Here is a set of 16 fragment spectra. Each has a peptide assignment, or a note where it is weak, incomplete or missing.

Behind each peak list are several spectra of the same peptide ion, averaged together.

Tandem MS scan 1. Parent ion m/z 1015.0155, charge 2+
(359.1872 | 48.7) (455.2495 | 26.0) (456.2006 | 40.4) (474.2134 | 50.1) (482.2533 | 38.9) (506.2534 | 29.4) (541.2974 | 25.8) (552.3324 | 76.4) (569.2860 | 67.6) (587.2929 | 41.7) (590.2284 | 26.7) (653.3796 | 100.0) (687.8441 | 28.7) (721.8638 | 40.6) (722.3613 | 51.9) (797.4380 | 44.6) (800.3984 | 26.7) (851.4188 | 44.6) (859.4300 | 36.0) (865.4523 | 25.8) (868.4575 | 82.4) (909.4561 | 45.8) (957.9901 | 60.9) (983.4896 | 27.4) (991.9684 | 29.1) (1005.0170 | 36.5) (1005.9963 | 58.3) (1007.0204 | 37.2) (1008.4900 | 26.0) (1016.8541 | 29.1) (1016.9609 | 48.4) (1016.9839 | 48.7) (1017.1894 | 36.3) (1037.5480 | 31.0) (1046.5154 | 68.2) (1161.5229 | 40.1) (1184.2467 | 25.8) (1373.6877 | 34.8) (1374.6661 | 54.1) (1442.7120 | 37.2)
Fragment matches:
359.1872 y3
482.2533 b5-H2O
569.2860 b6-H2O
587.2929 b6
721.8638 y14^2+
722.3613 y14^2+ iso1
797.4380 b8
868.4575 b9
983.4896 b10
1005.9963 precursor-H2O^2+
1046.5154 y10
1161.5229 y11
1442.7120 y14
Candidate: LDLSASPLADPEAATFASPR
Confidence: tentative

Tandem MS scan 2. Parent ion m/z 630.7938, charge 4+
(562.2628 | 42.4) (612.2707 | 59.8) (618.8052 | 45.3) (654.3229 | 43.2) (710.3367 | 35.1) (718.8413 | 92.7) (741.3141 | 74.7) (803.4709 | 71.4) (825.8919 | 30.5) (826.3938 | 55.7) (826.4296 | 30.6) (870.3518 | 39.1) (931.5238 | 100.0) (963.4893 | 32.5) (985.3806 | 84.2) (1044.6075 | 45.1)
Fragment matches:
562.2628 y9^2+
612.2707 b5
618.8052 y10^2+
654.3229 y11^2+
710.3367 y12-NH3^2+
718.8413 y12^2+
741.3141 b6
825.8919 y14^2+
826.3938 y14^2+ iso1
826.4296 y7
870.3518 b7
963.4893 y8
985.3806 b8
Candidate: KPC(+57.02)PEEEDVEAIC(+57.02)HFFNTIGK
Confidence: confident
Order not shown by the fragments: K1-E5, F15-K21

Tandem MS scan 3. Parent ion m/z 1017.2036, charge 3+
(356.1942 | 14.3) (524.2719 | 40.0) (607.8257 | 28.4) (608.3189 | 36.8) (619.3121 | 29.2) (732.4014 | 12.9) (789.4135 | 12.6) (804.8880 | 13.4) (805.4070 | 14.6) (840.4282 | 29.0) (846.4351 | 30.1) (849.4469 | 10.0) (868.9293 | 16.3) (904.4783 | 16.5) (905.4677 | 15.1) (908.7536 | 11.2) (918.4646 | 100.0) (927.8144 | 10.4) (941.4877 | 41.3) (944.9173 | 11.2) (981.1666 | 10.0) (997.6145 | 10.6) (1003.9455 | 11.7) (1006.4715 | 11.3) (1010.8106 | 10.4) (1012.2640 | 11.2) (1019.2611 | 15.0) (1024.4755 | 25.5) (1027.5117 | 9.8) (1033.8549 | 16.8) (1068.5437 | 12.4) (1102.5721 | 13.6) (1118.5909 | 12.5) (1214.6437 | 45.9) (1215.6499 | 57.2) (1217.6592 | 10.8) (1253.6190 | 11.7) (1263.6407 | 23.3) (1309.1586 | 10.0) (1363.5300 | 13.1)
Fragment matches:
524.2719 b5
607.8257 y12^2+
608.3189 y12^2+ iso1
619.3121 y5
789.4135 y7
840.4282 b15^2+
846.4351 y8
849.4469 b8
868.9293 b16^2+
918.4646 b17^2+
941.4877 y9-H2O
1102.5721 b21^2+
1214.6437 y12
1215.6499 y12 iso1
1263.6407 y24^2+
1309.1586 b25^2+
Candidate: INPQAPLDKVC(+57.02)LLGC(+57.02)GVPTGLGAVWNTAK
Confidence: fairly confident
Order not shown by the fragments: I1-A5, P6-D8, K9-C15, P18-L21, A23-V24, N26-K29

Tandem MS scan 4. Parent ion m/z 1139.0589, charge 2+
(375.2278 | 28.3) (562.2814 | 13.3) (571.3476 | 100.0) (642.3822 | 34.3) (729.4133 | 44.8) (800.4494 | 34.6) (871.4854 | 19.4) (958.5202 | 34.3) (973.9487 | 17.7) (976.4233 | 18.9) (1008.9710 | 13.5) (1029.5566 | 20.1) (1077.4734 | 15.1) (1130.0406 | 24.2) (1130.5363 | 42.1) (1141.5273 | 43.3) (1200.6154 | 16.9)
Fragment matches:
375.2278 y3
562.2814 b5
571.3476 y5
642.3822 y6
729.4133 y7
800.4494 y8
871.4854 y9
958.5202 y10
976.4233 b9
1008.9710 y21^2+
1029.5566 y11
1077.4734 b10
1130.0406 precursor-H2O^2+
1130.5363 precursor-NH3^2+
1200.6154 y13
Candidate: IFATEGNNETGNASAASAPVSLR
Confidence: confident
Order not shown by the fragments: I1-F2, A3-E5, G6-E9, G11-N12, P19-V20, S21-R23

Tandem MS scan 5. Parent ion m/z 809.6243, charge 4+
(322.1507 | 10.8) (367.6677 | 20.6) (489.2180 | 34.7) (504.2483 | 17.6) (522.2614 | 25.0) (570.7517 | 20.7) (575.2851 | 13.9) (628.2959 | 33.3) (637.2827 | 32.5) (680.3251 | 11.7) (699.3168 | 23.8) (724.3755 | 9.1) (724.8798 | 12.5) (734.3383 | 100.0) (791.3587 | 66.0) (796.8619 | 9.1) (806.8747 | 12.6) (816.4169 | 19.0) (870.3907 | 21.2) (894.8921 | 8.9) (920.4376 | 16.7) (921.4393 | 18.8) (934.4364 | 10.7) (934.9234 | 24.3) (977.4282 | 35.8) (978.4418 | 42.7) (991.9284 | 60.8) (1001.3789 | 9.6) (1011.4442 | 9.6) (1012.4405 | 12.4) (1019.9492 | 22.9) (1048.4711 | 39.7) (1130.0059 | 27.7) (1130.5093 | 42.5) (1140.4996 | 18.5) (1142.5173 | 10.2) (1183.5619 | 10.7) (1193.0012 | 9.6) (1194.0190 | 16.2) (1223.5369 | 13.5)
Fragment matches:
367.6677 y6^2+
489.2180 b7^2+
504.2483 y4-H2O
522.2614 y4
570.7517 b8^2+
628.2959 b5
637.2827 y5
699.3168 y17^3+
734.3383 y6
791.3587 b6
796.8619 y13-H2O^2+
870.3907 y14^2+
920.4376 y8
921.4393 y8 iso1
934.4364 y15^2+
977.4282 b7
978.4418 b7 iso1
991.9284 y16^2+
1048.4711 y17^2+
1130.0059 y18^2+
1130.5093 y18^2+ iso1
1140.4996 b8
1193.0012 b18-H2O^2+
Candidate: KDQQQYWYLDQEQYHYVSVPDFAER
Confidence: fairly confident
Order not shown by the fragments: K1-Q5, E12-V17, S18-V19, F22-R25

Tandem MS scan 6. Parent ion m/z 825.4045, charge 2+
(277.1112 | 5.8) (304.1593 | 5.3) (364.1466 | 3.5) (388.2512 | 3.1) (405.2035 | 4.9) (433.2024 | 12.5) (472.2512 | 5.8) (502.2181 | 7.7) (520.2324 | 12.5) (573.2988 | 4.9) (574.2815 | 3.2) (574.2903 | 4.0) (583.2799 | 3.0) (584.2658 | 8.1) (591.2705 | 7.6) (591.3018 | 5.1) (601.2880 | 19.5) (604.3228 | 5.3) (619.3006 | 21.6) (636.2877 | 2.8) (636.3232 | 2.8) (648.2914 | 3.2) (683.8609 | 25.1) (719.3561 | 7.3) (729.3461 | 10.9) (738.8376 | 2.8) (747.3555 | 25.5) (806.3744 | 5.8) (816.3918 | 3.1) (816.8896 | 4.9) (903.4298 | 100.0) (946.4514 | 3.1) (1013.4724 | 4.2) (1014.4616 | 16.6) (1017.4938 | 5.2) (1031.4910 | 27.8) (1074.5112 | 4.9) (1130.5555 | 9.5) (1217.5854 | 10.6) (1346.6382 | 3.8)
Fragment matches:
277.1112 internal FE
304.1593 b3
364.1466 internal FES
388.2512 y4
405.2035 a4
433.2024 b4
502.2181 b5-H2O
520.2324 b5
591.3018 a6
601.2880 b6-H2O
604.3228 y6
619.3006 b6
719.3561 y7
729.3461 b7-H2O
738.8376 y14-NH3^2+
747.3555 b7
806.3744 y8
816.3918 precursor-H2O^2+
816.8896 precursor-NH3^2+
903.4298 y9
1013.4724 y10-H2O
1014.4616 y10-NH3
1031.4910 y10
1130.5555 y11
1217.5854 y12
1346.6382 y13
Candidate: GVFESVQPSDTDLGAK
Confidence: confident
Order not shown by the fragments: G1-F3, T11-D12, L13-K16

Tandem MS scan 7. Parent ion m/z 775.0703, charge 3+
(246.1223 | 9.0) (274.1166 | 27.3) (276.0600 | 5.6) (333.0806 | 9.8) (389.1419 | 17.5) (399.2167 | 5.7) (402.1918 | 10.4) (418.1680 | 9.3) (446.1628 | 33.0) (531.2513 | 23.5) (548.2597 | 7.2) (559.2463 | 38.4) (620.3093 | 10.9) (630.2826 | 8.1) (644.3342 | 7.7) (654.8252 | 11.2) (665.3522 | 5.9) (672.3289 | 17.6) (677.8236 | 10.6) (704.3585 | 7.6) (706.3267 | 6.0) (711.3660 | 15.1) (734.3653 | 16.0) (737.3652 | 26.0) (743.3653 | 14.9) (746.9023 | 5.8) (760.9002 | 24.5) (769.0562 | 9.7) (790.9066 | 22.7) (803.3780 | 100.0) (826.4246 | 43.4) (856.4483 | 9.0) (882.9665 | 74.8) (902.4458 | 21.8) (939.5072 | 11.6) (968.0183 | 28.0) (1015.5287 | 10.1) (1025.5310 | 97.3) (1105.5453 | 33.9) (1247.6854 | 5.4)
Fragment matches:
246.1223 y5^2+
274.1166 b2
276.0600 internal C(+57.02)D
333.0806 internal C(+57.02)DG
389.1419 b3
399.2167 internal DGIL
402.1918 y9^2+
418.1680 a4
446.1628 b4
531.2513 a5
548.2597 y6
559.2463 b5
620.3093 y13^2+
644.3342 a6
654.8252 b12^2+
672.3289 b6
677.8236 y14^2+
706.3267 y8
711.3660 b13^2+
734.3653 y15^2+
737.3652 y22^3+
743.3653 b7
760.9002 b14^2+
769.0562 precursor-H2O^3+
790.9066 y16^2+
803.3780 y9
826.4246 y17^2+
856.4483 b8
882.9665 y18^2+
902.4458 y10
939.5072 y19^2+
968.0183 y20^2+
1015.5287 y11
1025.5310 y21^2+
1105.5453 y22^2+
Candidate: IC(+57.02)DGILALLDSHLVPSAGGAESK
Confidence: confident
Order not shown by the fragments: S11-H12, S16-A17, G19-K23

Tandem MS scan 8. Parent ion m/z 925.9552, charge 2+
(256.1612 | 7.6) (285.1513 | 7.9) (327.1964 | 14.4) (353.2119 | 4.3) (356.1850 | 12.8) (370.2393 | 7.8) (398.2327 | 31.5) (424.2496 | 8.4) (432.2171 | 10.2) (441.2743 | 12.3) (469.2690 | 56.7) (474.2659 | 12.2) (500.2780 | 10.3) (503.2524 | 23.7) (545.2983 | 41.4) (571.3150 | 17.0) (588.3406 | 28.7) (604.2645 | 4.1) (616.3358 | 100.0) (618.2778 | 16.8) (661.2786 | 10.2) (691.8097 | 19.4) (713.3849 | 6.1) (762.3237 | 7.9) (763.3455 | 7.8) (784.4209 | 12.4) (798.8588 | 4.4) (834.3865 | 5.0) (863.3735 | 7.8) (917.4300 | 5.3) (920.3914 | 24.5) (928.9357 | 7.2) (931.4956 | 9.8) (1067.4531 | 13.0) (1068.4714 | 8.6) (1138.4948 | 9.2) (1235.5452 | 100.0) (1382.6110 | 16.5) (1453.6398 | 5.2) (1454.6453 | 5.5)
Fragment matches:
256.1612 b3
285.1513 internal AAAA
327.1964 b4
370.2393 a5
398.2327 b5
432.2171 y3
441.2743 a6
469.2690 b6
588.3406 a7
604.2645 y5
616.3358 b7
618.2778 y12^2+
661.2786 y6
691.8097 y13^2+
713.3849 b8
762.3237 y7
784.4209 b9
863.3735 y8
917.4300 precursor-NH3^2+
920.3914 y9
931.4956 b10
1067.4531 y10
1068.4714 y10 iso1
1138.4948 y11
1235.5452 y12
1382.6110 y13
1453.6398 y14
1454.6453 y14 iso1
Candidate: LAAAAAFPAFGTTGGDEQR
Confidence: confident
Order not shown by the fragments: L1-A3, G15-D16, E17-R19

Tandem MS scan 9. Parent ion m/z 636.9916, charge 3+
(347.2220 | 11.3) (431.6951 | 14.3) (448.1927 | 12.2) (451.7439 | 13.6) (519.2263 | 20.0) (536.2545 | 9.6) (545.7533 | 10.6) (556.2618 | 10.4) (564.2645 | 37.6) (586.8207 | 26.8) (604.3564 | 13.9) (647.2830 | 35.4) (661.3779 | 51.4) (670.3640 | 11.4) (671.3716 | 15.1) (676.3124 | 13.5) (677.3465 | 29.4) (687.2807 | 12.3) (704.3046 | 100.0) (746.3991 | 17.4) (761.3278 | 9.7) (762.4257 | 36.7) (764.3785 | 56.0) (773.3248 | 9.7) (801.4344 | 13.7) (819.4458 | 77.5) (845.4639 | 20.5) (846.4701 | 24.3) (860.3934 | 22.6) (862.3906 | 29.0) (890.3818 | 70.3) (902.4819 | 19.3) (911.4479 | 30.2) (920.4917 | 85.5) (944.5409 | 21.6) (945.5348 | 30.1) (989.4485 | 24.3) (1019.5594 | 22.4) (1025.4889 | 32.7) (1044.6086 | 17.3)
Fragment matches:
347.2220 y3
448.1927 b3
451.7439 y10-H2O^2+
519.2263 b4
545.7533 b9^2+
604.3564 y6
647.2830 b5
661.3779 y7
676.3124 a6
687.2807 b6-NH3
704.3046 b6
762.4257 y8
801.4344 y9-H2O
819.4458 y9
862.3906 a7
890.3818 b7
902.4819 y10-H2O
920.4917 y10
989.4485 b8
1019.5594 y11
Candidate: HFYAQGWVTGTGGSITVK
Confidence: confident
Order not shown by the fragments: H1-Y3, G13-I15, T16-K18

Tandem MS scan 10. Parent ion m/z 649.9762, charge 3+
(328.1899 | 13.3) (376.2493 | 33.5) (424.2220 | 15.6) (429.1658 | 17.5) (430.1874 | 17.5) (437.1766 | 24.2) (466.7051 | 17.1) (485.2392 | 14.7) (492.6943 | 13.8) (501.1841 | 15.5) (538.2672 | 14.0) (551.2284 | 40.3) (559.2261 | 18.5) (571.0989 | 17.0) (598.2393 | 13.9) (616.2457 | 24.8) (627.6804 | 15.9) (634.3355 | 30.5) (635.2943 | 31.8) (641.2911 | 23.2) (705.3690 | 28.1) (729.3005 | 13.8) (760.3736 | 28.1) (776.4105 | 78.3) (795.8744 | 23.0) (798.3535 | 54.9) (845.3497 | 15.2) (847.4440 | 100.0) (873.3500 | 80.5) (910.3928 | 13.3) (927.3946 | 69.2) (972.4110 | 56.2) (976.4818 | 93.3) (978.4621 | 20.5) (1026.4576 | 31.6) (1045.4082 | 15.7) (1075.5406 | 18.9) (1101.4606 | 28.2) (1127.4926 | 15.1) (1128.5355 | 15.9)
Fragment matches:
376.2493 y3
424.2220 y8^2+
430.1874 b4
437.1766 b8^2+
538.2672 y10^2+
551.2284 b10^2+
559.2261 b5
598.2393 b6-H2O
616.2457 b6
634.3355 y5
705.3690 y6
776.4105 y7
845.3497 a8
847.4440 y8
873.3500 b8
910.3928 y17^2+
972.4110 b9
976.4818 y9
1075.5406 y10
1101.4606 b10
Candidate: KDN(+0.98)AEGQEVEAAAEETKK
Confidence: confident
Order not shown by the fragments: D2-A4, Q7-E8, T16-K18

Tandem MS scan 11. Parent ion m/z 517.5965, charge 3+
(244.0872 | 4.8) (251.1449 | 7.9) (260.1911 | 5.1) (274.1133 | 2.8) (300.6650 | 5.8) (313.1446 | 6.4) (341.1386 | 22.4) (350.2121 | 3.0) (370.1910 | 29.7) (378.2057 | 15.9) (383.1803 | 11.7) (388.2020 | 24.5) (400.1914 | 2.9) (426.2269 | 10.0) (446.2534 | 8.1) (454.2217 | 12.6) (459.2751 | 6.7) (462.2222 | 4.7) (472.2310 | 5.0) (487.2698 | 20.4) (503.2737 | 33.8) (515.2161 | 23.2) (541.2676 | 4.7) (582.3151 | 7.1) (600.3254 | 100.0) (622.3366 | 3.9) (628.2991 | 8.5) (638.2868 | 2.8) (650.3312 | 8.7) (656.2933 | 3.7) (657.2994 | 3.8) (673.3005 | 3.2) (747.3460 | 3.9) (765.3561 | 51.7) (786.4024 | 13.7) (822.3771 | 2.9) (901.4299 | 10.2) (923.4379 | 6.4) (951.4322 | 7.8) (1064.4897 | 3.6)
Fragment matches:
244.0872 internal GGE
251.1449 b2
260.1911 y2
300.6650 y6^2+
341.1386 internal PGGE
350.2121 internal LHV
370.1910 b3-H2O
383.1803 b6^2+
388.2020 b3
400.1914 internal HVY
446.2534 y4
454.2217 internal PGGEL
459.2751 a4
487.2698 b4
503.2737 y5
515.2161 internal HVYD
582.3151 y6-H2O
600.3254 y6
622.3366 a5
650.3312 b5
747.3460 b6-H2O
765.3561 b6
786.4024 y7
901.4299 y8
923.4379 a7
951.4322 b7
1064.4897 y9
Candidate: HLHVYDWPGGELK
Confidence: confident
Order not shown by the fragments: H1-L2, G10-E11, L12-K13

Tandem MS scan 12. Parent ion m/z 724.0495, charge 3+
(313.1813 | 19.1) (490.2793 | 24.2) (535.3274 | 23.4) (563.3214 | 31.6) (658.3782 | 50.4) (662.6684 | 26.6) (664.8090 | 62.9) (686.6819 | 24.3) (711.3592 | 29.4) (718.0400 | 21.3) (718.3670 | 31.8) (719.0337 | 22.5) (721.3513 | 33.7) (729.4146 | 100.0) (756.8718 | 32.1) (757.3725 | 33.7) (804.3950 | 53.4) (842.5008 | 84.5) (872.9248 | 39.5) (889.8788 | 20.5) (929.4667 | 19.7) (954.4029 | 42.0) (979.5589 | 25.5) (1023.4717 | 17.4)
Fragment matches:
313.1813 b3
490.2793 y9^2+
535.3274 a5
563.3214 b5
658.3782 y6
662.6684 y17^3+
664.8090 b11^2+
711.3592 y13^2+
718.0400 precursor-H2O^3+
718.3670 precursor-NH3^3+
721.3513 b12^2+
729.4146 y7
756.8718 b13^2+
757.3725 b13^2+ iso1
804.3950 y14^2+
842.5008 y8
872.9248 y15^2+
929.4667 y16^2+
979.5589 y9
1023.4717 b8
Candidate: LAQLHWNC(+57.02)PAHLATLATPR
Confidence: confident
Order not shown by the fragments: L1-A2, N7-C8, P9-A10, T14-R19

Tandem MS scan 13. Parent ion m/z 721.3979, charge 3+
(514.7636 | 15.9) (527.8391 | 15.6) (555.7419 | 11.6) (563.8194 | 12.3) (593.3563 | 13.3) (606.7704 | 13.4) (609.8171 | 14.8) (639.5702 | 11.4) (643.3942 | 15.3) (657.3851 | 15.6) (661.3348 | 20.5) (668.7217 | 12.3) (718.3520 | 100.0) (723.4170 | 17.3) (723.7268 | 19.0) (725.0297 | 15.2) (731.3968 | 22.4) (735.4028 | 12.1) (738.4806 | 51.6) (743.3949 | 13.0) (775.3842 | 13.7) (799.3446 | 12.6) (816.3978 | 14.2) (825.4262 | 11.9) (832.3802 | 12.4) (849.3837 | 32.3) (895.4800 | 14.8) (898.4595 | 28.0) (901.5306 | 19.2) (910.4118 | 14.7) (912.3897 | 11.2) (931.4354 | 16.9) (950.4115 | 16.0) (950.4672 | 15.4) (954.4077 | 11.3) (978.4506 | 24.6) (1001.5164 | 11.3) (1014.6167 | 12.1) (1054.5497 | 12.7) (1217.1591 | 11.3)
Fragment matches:
657.3851 b13^2+
661.3348 y5
718.3520 y6
738.4806 b8
832.3802 y7-NH3
849.3837 y7
901.5306 b9
978.4506 y8
1014.6167 b10
Candidate: KLVVIGAGYIGLEMGSVWNR
Confidence: fairly confident
Order not shown by the fragments: K1-G8, G11-L12, S16-R20

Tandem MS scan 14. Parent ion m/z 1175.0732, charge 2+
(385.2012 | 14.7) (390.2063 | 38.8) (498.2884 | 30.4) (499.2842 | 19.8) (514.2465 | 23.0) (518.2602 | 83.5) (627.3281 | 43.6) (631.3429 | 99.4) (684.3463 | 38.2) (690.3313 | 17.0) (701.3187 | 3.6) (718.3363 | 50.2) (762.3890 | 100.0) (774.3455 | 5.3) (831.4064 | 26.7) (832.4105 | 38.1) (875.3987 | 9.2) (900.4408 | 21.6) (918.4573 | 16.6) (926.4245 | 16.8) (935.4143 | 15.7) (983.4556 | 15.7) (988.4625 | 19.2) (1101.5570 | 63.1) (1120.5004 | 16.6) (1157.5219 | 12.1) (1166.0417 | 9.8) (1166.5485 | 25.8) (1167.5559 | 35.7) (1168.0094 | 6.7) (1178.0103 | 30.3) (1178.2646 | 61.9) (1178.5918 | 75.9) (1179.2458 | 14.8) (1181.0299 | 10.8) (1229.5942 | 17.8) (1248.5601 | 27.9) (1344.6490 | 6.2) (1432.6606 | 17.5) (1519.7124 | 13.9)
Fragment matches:
385.2012 b4
390.2063 y3
498.2884 b5
499.2842 b5 iso1
518.2602 y4
627.3281 b6
631.3429 y5
684.3463 b7
762.3890 y6
831.4064 b8
900.4408 b9-H2O
918.4573 b9
926.4245 y16^2+
1101.5570 y9
1120.5004 b11
1166.0417 precursor-H2O^2+
1166.5485 precursor-NH3^2+
1229.5942 y10
1248.5601 b12
1344.6490 y11
Candidate: IAEALEGFSSDQPELMLQQSR
Confidence: confident
Order not shown by the fragments: I1-A4, P13-L15, Q19-R21

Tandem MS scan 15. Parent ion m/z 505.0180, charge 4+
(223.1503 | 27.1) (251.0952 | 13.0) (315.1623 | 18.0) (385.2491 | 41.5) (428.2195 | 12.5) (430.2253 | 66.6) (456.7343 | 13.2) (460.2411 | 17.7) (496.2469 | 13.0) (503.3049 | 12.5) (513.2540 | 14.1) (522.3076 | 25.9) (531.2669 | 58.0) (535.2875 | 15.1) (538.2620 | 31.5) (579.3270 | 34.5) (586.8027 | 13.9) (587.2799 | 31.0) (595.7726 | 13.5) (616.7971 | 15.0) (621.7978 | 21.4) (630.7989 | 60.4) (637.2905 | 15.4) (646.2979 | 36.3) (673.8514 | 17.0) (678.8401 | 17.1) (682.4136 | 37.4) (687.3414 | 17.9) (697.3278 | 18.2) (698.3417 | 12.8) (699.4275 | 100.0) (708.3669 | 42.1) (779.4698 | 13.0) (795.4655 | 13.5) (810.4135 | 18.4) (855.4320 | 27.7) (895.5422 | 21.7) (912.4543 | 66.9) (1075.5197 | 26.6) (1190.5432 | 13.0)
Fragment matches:
223.1503 a2
315.1623 y3-H2O
430.2253 y4
496.2469 b13^3+
513.2540 y5-H2O
531.2669 y5
535.2875 b5
587.2799 b10^2+
621.7978 b11-H2O^2+
630.7989 b11^2+
678.8401 b12-NH3^2+
687.3414 b12^2+
810.4135 b7
Candidate: HIQGVQFHPESIITPEGK
Confidence: fairly confident
Order not shown by the fragments: H1-V5, Q6-F7, H8-E10, P15-K18

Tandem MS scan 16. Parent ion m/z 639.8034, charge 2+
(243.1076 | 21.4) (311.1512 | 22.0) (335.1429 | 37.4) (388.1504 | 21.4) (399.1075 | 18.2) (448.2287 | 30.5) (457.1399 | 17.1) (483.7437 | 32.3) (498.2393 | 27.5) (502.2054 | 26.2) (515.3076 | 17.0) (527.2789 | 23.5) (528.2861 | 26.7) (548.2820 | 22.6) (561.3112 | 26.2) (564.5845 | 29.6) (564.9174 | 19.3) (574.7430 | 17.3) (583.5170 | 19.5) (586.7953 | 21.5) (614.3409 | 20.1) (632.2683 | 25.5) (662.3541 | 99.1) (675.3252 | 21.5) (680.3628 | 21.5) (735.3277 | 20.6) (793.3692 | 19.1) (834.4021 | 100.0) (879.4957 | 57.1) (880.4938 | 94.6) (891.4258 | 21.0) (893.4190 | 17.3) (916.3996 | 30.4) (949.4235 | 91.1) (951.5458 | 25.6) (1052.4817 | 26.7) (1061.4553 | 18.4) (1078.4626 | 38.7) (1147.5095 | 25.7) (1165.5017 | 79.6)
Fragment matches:
335.1429 y2
448.2287 y3
502.2054 b5
561.3112 y4
574.7430 y10-NH3^2+
662.3541 y5
834.4021 y7
949.4235 y8
1061.4553 y9-NH3
1078.4626 y9
1165.5017 y10
Candidate: ISEDGDTIIC(+57.02)R
Confidence: confident
Order not shown by the fragments: C10-R11

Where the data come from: The sample was sourced from Zea mays. For these spectra the fragmentation method was CID.